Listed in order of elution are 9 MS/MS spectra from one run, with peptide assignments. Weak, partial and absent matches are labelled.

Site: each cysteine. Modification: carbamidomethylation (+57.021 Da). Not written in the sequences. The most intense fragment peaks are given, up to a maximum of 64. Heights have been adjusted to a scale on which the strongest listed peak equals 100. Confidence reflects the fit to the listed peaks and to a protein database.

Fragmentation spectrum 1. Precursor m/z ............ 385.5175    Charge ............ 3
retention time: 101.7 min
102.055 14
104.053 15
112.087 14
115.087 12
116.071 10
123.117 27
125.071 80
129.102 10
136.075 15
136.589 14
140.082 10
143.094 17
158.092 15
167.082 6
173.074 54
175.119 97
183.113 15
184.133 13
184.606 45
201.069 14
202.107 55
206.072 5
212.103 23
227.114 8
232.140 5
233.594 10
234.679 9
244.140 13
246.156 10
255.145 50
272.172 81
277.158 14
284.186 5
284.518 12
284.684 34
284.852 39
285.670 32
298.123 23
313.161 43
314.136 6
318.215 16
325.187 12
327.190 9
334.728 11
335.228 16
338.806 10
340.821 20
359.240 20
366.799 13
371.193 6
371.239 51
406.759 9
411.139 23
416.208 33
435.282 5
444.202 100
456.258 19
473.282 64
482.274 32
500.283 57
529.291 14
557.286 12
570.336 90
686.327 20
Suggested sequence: SRS(ph)MLEVPR (confidence 98%)
Intensity explained: 41%
Backbone bonds with an ion: 6 of 8
Species: Homo sapiens
What each peak is:
102.055 14 Imm-E
104.053 15 Imm-M
112.087 14 Imm-R-NH3
115.087 12 ?
116.071 10 ?
123.117 27 ?
125.071 80 ?
129.102 10 ?
136.075 15 ?
136.589 14 y2²⁺
140.082 10 ?
143.094 17 ?
158.092 15 y1-NH3
167.082 6 ?
173.074 54 ?
175.119 97 y1
183.113 15 ?
184.133 13 ?
184.606 45 ?
201.069 14 ?
202.107 55 ?
206.072 5 b3²⁺
212.103 23 ?
227.114 8 b2-NH3
232.140 5 ?
233.594 10 ?
234.679 9 ?
244.140 13 b2
246.156 10 ?
255.145 50 y2-NH3
272.172 81 y2
277.158 14 ?
284.186 5 ?
284.518 12 ?
284.684 34 ?
284.852 39 ?
285.670 32 ?
298.123 23 ?
313.161 43 b3-H3PO4
314.136 6 ?
318.215 16 ?
325.187 12 ?
327.190 9 ?
334.728 11 ?
335.228 16 ?
338.806 10 ?
340.821 20 ?
359.240 20 ?
366.799 13 ?
371.193 6 ?
371.239 51 y3
406.759 9 ?
411.139 23 b3
416.208 33 ?
435.282 5 ?
444.202 100 b4-H3PO4
456.258 19 ?
473.282 64 ?
482.274 32 y4-H2O
500.283 57 y4
529.291 14 ?
557.286 12 b5-H3PO4
570.336 90 ?
686.327 20 b6-H3PO4

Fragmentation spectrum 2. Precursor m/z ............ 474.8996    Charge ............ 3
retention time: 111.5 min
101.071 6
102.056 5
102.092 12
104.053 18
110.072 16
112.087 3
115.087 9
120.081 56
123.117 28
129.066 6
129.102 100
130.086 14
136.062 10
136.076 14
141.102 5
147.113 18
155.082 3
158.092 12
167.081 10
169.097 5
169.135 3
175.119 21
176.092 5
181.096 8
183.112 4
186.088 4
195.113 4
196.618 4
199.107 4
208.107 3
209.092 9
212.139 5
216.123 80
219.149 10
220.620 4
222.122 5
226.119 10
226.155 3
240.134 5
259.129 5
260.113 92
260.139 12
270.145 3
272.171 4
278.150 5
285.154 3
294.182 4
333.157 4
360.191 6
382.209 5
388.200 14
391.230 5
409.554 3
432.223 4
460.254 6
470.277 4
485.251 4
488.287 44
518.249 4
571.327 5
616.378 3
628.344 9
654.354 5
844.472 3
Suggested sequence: MKQPPATT(ph)PPFK (confidence 65%); alternatively MKQPPAT(ph)TPPFK (confidence 30%)
Species: Homo sapiens
What each peak is for the leading candidate:
101.071 6 Imm-Q
102.056 5 ?
102.092 12 ?
104.053 18 Imm-M
110.072 16 ?
112.087 3 ?
115.087 9 ?
120.081 56 Imm-F
123.117 28 ?
129.066 6 ?
129.102 100 y1-H2O
130.086 14 y1-NH3
136.062 10 ?
136.076 14 ?
141.102 5 ?
147.113 18 y1
155.082 3 ?
158.092 12 ?
167.081 10 ?
169.097 5 ?
169.135 3 ?
175.119 21 ?
176.092 5 ?
181.096 8 ?
183.112 4 ?
186.088 4 b3-NH3²⁺
195.113 4 ?
196.618 4 ?
199.107 4 ?
208.107 3 ?
209.092 9 ?
212.139 5 ?
216.123 80 ?
219.149 10 ?
220.620 4 ?
222.122 5 ?
226.119 10 ?
226.155 3 ?
240.134 5 ?
259.129 5 ?
260.113 92 ?
260.139 12 b2
270.145 3 int. PAT
272.171 4 ?
278.150 5 ?
285.154 3 ?
294.182 4 y2
333.157 4 ?
360.191 6 ?
382.209 5 ?
388.200 14 b3
391.230 5 y3
409.554 3 ?
432.223 4 ?
460.254 6 ?
470.277 4 y4-H2O
485.251 4 b4
488.287 44 y4
518.249 4 y9²⁺
571.327 5 y5-H3PO4
616.378 3 ?
628.344 9 ?
654.354 5 ?
844.472 3 ?

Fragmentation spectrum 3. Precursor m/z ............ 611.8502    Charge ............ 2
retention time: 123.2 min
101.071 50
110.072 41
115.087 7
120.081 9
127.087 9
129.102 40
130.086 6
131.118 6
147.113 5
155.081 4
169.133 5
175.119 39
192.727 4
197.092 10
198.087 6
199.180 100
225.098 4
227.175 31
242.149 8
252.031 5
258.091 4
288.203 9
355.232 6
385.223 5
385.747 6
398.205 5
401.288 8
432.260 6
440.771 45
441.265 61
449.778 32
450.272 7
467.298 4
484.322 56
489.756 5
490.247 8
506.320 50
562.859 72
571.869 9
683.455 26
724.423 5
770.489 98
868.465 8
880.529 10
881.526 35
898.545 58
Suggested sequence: LLQSAKT(ph)ILR (confidence 98%)
Intensity explained: 65%
Backbone bonds with an ion: 5 of 9
Species: Homo sapiens
What each peak is:
101.071 50 Imm-Q
110.072 41 ?
115.087 7 ?
120.081 9 ?
127.087 9 ?
129.102 40 ?
130.086 6 ?
131.118 6 ?
147.113 5 ?
155.081 4 ?
169.133 5 ?
175.119 39 y1
192.727 4 ?
197.092 10 ?
198.087 6 ?
199.180 100 a2
225.098 4 ?
227.175 31 b2
242.149 8 int. LQ
252.031 5 ?
258.091 4 ?
288.203 9 y2
355.232 6 b3
385.223 5 ?
385.747 6 y7-H3PO4²⁺
398.205 5 ?
401.288 8 y3
432.260 6 ?
440.771 45 ?
441.265 61 ?
449.778 32 y8-H3PO4²⁺
450.272 7 ?
467.298 4 ?
484.322 56 y4-H3PO4
489.756 5 y8-H2O²⁺
490.247 8 y8-NH3²⁺
506.320 50 y9-H3PO4²⁺
562.859 72 parent-H3PO4²⁺
571.869 9 ?
683.455 26 y6-H3PO4
724.423 5 ?
770.489 98 y7-H3PO4
868.465 8 y7
880.529 10 ?
881.526 35 ?
898.545 58 y8-H3PO4

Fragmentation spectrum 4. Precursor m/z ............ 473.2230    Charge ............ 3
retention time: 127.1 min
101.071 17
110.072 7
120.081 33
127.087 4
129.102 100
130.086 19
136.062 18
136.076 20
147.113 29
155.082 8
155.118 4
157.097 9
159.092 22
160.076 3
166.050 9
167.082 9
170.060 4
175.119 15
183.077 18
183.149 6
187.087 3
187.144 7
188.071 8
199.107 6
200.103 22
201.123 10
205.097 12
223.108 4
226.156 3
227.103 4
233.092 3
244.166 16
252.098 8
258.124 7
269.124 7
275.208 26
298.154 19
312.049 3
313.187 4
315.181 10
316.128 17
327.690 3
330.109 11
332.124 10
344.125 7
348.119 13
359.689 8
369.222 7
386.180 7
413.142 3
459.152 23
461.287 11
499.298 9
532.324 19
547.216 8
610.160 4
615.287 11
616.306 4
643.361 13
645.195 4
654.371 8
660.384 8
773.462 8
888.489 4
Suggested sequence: AQS(ph)YDIQAWKK (confidence 90%); alternatively AQSY(ph)DIQAWKK (confidence 5%)
Intensity explained: 48%
Backbone bonds with an ion: 8 of 10
Species: Homo sapiens
What each peak is for the leading candidate:
101.071 17 Imm-Q
110.072 7 ?
120.081 33 ?
127.087 4 ?
129.102 100 y1-H2O
130.086 19 y1-NH3
136.062 18 ?
136.076 20 Imm-Y
147.113 29 y1
155.082 8 ?
155.118 4 ?
157.097 9 ?
159.092 22 Imm-W
160.076 3 ?
166.050 9 ?
167.082 9 ?
170.060 4 ?
175.119 15 ?
183.077 18 b2-NH3
183.149 6 ?
187.087 3 ?
187.144 7 ?
188.071 8 ?
199.107 6 ?
200.103 22 b2
201.123 10 ?
205.097 12 ?
223.108 4 ?
226.156 3 ?
227.103 4 ?
233.092 3 ?
244.166 16 ?
252.098 8 ?
258.124 7 ?
269.124 7 b3-H3PO4
275.208 26 y2
298.154 19 ?
312.049 3 ?
313.187 4 int. IQA
315.181 10 ?
316.128 17 ?
327.690 3 ?
330.109 11 ?
332.124 10 ?
344.125 7 ?
348.119 13 ?
359.689 8 ?
369.222 7 ?
386.180 7 int. QAW
413.142 3 ?
459.152 23 ?
461.287 11 y3
499.298 9 ?
532.324 19 y4
547.216 8 b5-H3PO4
610.160 4 ?
615.287 11 ?
616.306 4 ?
643.361 13 y5-NH3
645.195 4 b5
654.371 8 ?
660.384 8 y5
773.462 8 y6
888.489 4 y7

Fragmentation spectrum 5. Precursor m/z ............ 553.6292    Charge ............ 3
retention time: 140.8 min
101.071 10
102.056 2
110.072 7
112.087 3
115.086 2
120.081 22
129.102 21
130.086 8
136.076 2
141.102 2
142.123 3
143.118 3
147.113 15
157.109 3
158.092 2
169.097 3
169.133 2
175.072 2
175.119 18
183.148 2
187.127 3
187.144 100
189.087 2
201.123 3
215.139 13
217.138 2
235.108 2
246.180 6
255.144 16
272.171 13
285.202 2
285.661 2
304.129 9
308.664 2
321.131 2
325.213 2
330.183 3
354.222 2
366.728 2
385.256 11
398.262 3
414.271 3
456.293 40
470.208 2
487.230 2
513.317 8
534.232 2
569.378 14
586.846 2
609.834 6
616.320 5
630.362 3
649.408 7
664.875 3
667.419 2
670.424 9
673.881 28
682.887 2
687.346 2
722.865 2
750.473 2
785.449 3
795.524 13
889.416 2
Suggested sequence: TLSSFFT(ph)PRKPAVK (confidence 95%)
Intensity explained: 53%
Backbone bonds with an ion: 5 of 13
Species: Homo sapiens
What each peak is:
101.071 10 ?
102.056 2 ?
110.072 7 ?
112.087 3 Imm-R-NH3
115.086 2 ?
120.081 22 Imm-F
129.102 21 y1-H2O
130.086 8 y1-NH3
136.076 2 ?
141.102 2 int. PA-CO
142.123 3 ?
143.118 3 ?
147.113 15 y1
157.109 3 ?
158.092 2 ?
169.097 3 int. PA
169.133 2 ?
175.072 2 int. SS
175.119 18 ?
183.148 2 ?
187.127 3 ?
187.144 100 a2
189.087 2 ?
201.123 3 int. LS
215.139 13 b2
217.138 2 ?
235.108 2 int. SF
246.180 6 y2
255.144 16 ?
272.171 13 ?
285.202 2 int. RK
285.661 2 ?
304.129 9 ?
308.664 2 ?
321.131 2 ?
325.213 2 ?
330.183 3 ?
354.222 2 ?
366.728 2 ?
385.256 11 ?
398.262 3 y7²⁺
414.271 3 y4
456.293 40 ?
470.208 2 ?
487.230 2 ?
513.317 8 y9-H3PO4²⁺
534.232 2 ?
569.378 14 ?
586.846 2 y10-H3PO4²⁺
609.834 6 ?
616.320 5 ?
630.362 3 y11-H3PO4²⁺
649.408 7 ?
664.875 3 ?
667.419 2 ?
670.424 9 ?
673.881 28 y12-H3PO4²⁺
682.887 2 ?
687.346 2 ?
722.865 2 y12²⁺
750.473 2 ?
785.449 3 ?
795.524 13 y7
889.416 2 ?

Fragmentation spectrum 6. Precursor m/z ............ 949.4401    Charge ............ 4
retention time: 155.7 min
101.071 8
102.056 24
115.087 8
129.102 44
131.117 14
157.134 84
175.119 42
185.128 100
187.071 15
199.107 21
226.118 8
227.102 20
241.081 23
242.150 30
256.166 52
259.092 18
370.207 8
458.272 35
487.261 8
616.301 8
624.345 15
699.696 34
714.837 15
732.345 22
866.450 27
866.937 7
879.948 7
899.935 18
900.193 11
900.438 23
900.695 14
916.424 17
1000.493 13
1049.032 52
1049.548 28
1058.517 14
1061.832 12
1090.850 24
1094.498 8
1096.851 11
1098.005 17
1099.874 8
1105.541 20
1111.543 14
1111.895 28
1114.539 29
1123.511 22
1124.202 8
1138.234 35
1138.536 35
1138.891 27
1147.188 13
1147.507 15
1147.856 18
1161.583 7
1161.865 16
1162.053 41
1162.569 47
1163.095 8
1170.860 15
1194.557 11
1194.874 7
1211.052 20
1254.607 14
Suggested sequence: LQQGAGLES(ph)PQGQPEPGAAS(ph)PQRQQDLHLESPQR (confidence 90%)
Intensity explained: 23%
Backbone bonds with an ion: 9 of 33
Species: Homo sapiens
What each peak is:
101.071 8 Imm-Q
102.056 24 Imm-E
115.087 8 ?
129.102 44 ?
131.117 14 ?
157.134 84 ?
175.119 42 y1
185.128 100 ?
187.071 15 ?
199.107 21 ?
226.118 8 int. PGA
227.102 20 ?
241.081 23 ?
242.150 30 b2
256.166 52 ?
259.092 18 ?
370.207 8 b3
458.272 35 ?
487.261 8 y4
616.301 8 y5
624.345 15 ?
699.696 34 ?
714.837 15 ?
732.345 22 y19³⁺
866.450 27 y7
866.937 7 ?
879.948 7 ?
899.935 18 ?
900.193 11 ?
900.438 23 ?
900.695 14 ?
916.424 17 ?
1000.493 13 y18-H3PO4²⁺
1049.032 52 y19-H3PO4²⁺
1049.548 28 ?
1058.517 14 ?
1061.832 12 ?
1090.850 24 ?
1094.498 8 ?
1096.851 11 ?
1098.005 17 y19²⁺
1099.874 8 ?
1105.541 20 ?
1111.543 14 ?
1111.895 28 ?
1114.539 29 ?
1123.511 22 y30³⁺
1124.202 8 ?
1138.234 35 ?
1138.536 35 ?
1138.891 27 ?
1147.188 13 ?
1147.507 15 ?
1147.856 18 ?
1161.583 7 ?
1161.865 16 ?
1162.053 41 ?
1162.569 47 ?
1163.095 8 ?
1170.860 15 ?
1194.557 11 ?
1194.874 7 ?
1211.052 20 y21²⁺
1254.607 14 y23-H3PO4²⁺

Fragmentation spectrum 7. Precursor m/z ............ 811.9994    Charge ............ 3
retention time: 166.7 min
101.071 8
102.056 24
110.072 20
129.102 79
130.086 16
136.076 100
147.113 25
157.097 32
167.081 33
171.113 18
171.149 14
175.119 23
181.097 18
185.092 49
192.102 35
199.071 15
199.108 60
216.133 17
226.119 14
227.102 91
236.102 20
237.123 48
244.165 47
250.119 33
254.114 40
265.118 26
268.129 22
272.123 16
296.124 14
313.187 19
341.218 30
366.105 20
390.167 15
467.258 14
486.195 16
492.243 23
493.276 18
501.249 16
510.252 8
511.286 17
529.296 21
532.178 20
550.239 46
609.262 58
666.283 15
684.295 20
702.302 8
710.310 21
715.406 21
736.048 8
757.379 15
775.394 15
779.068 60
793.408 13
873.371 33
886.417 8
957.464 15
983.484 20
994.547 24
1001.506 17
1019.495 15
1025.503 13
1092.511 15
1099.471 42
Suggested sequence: YTPTSPSYS(ph)PSSPEYTPTS(ph)PK (confidence 35%); alternatively YTPTS(ph)PSYSPSSPEYTPTS(ph)PK (confidence 20%); alternatively YTPTSPSYSPSS(ph)PEYTPTS(ph)PK (confidence 10%); alternatively YTPTSPS(ph)YSPSSPEYTPTS(ph)PK (confidence 10%)
What each peak is for the leading candidate:
101.071 8 ?
102.056 24 Imm-E
110.072 20 ?
129.102 79 y1-H2O
130.086 16 y1-NH3
136.076 100 Imm-Y
147.113 25 y1
157.097 32 y3-H3PO4²⁺
167.081 33 ?
171.113 18 ?
171.149 14 ?
175.119 23 ?
181.097 18 ?
185.092 49 ?
192.102 35 ?
199.071 15 ?
199.108 60 ?
216.133 17 ?
226.119 14 ?
227.102 91 ?
236.102 20 ?
237.123 48 a2
244.165 47 y2
250.119 33 ?
254.114 40 int. SPS-H2O
265.118 26 b2
268.129 22 ?
272.123 16 int. SPS
296.124 14 ?
313.187 19 y3-H3PO4
341.218 30 ?
366.105 20 int. PTS(ph)
390.167 15 int. PEY
467.258 14 ?
486.195 16 ?
492.243 23 ?
493.276 18 ?
501.249 16 y9-H3PO4²⁺
510.252 8 ?
511.286 17 y5-H3PO4
529.296 21 ?
532.178 20 ?
550.239 46 y9²⁺
609.262 58 y5
666.283 15 ?
684.295 20 ?
702.302 8 ?
710.310 21 y6
715.406 21 ?
736.048 8 ?
757.379 15 ?
775.394 15 y7-H3PO4
779.068 60 ?
793.408 13 ?
873.371 33 y7
886.417 8 ?
957.464 15 ?
983.484 20 ?
994.547 24 ?
1001.506 17 ?
1019.495 15 ?
1025.503 13 ?
1092.511 15 ?
1099.471 42 y9

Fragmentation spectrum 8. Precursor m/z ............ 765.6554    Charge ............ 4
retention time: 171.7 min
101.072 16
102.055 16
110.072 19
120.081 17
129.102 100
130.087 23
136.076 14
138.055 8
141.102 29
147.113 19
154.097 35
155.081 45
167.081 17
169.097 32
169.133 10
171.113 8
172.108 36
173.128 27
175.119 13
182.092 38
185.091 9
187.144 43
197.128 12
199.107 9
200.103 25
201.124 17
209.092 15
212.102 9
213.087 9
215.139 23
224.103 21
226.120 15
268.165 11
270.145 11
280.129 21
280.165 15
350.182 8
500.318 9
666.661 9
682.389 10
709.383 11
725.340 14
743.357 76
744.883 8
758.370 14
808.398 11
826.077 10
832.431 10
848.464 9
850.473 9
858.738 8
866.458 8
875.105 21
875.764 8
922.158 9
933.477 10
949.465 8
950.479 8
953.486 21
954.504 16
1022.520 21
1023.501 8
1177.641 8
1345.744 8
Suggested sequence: QAPAPTVIRDPPSITPAVKS(ph)PLPGPSEEK (confidence 60%)
What each peak is:
101.072 16 a1
102.055 16 Imm-E
110.072 19 ?
120.081 17 ?
129.102 100 y1-H2O
130.087 23 y1-NH3
136.076 14 ?
138.055 8 ?
141.102 29 ?
147.113 19 y1
154.097 35 ?
155.081 45 ?
167.081 17 ?
169.097 32 ?
169.133 10 ?
171.113 8 ?
172.108 36 a2
173.128 27 ?
175.119 13 ?
182.092 38 b2-H2O
185.091 9 ?
187.144 43 ?
197.128 12 ?
199.107 9 ?
200.103 25 b2
201.124 17 ?
209.092 15 ?
212.102 9 ?
213.087 9 ?
215.139 23 ?
224.103 21 ?
226.120 15 ?
268.165 11 int. PAV
270.145 11 int. APT
280.129 21 b3-NH3
280.165 15 ?
350.182 8 b4-H2O
500.318 9 ?
666.661 9 ?
682.389 10 int. PTVIRD
709.383 11 y14-H3PO4²⁺
725.340 14 y7-H2O
743.357 76 y7
744.883 8 ?
758.370 14 y14²⁺
808.398 11 ?
826.077 10 ?
832.431 10 ?
848.464 9 b17-NH3²⁺
850.473 9 ?
858.738 8 ?
866.458 8 ?
875.105 21 ?
875.764 8 ?
922.158 9 ?
933.477 10 ?
949.465 8 ?
950.479 8 ?
953.486 21 y9
954.504 16 ?
1022.520 21 y10-H3PO4
1023.501 8 ?
1177.641 8 ?
1345.744 8 ?

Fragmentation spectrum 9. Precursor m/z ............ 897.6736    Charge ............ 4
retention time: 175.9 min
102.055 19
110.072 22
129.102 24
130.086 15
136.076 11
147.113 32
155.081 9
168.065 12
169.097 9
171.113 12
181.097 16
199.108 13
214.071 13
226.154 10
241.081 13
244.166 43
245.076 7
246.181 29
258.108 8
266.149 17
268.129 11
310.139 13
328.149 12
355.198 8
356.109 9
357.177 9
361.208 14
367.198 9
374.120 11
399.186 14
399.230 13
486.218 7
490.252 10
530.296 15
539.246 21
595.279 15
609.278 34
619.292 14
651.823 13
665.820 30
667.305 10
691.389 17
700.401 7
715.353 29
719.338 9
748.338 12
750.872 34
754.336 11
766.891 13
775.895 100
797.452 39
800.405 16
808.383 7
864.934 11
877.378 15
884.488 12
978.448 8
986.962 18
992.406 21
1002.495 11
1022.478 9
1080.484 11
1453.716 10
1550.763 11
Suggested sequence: TSSVVEEHFQASVS(ph)PTEAAPPATGDQSPGLGTQPK (confidence 15%); alternatively TSS(ph)VVEEHFQASVSPTEAAPPATGDQSPGLGTQPK (confidence 15%); alternatively TS(ph)SVVEEHFQASVSPTEAAPPATGDQSPGLGTQPK (confidence 10%); alternatively TSSVVEEHFQAS(ph)VSPTEAAPPATGDQSPGLGTQPK (confidence 10%)
What each peak is for the leading candidate:
102.055 19 Imm-E
110.072 22 Imm-H
129.102 24 y1-H2O
130.086 15 y1-NH3
136.076 11 ?
147.113 32 y1
155.081 9 ?
168.065 12 ?
169.097 9 ?
171.113 12 ?
181.097 16 ?
199.108 13 ?
214.071 13 ?
226.154 10 y2-H2O
241.081 13 ?
244.166 43 y2
245.076 7 ?
246.181 29 ?
258.108 8 b3-H2O
266.149 17 int. APP
268.129 11 ?
310.139 13 int. PTE-H2O
328.149 12 int. PTE
355.198 8 y3-NH3
356.109 9 ?
357.177 9 b4-H2O
361.208 14 ?
367.198 9 int. PPAT
374.120 11 ?
399.186 14 int. PTEA
399.230 13 y8²⁺
486.218 7 ?
490.252 10 ?
530.296 15 y5
539.246 21 int. PPATGD
595.279 15 ?
609.278 34 ?
619.292 14 ?
651.823 13 ?
665.820 30 ?
667.305 10 ?
691.389 17 ?
700.401 7 y7
715.353 29 ?
719.338 9 ?
748.338 12 ?
750.872 34 ?
754.336 11 ?
766.891 13 y16-H2O²⁺
775.895 100 y16²⁺
797.452 39 y8
800.405 16 ?
808.383 7 ?
864.934 11 ?
877.378 15 ?
884.488 12 y9
978.448 8 ?
986.962 18 ?
992.406 21 ?
1002.495 11 ?
1022.478 9 ?
1080.484 11 ?
1453.716 10 y15
1550.763 11 y16

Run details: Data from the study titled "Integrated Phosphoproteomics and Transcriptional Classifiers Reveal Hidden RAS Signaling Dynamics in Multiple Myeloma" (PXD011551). Source species: Homo sapiens. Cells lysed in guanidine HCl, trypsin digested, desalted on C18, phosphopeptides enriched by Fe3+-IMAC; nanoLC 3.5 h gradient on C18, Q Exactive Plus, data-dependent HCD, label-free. Conditions of this sample: health: multiple myeloma; strain: AMO-1; extract: phosphopeptide enrichment (Fe3+-IMAC). Digest: trypsin. Mass spectrometer Q Exactive Plus, fragmentation HCD.